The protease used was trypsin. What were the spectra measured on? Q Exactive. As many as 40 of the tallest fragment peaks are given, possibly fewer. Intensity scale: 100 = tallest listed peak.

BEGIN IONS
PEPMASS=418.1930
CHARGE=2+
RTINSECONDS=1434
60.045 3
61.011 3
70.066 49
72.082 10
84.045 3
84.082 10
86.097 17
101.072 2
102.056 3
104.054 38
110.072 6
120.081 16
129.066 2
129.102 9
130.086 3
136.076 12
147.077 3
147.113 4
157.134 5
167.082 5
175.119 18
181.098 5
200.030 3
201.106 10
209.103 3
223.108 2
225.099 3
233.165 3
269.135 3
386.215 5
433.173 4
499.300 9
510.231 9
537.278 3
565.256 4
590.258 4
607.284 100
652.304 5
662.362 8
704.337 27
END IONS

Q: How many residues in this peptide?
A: The peptide is 7 residues long.

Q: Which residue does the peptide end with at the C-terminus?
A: Arginine (R).

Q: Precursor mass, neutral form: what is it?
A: Using (m/z − 1.00728) × 2, the mass is 834.371 Da.

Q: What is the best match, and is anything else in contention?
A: {"MPPGYDR": "secure, 99%"}

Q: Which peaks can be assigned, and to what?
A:
mz,ion
70.066,P immonium
104.054,M immonium
136.076,Y immonium
175.119,y1
201.106,a2
433.173,int. PGYD
510.231,y4
590.258,y5-NH3
607.284,y5
704.337,y6

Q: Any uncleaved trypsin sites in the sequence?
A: Missed cleavages: none.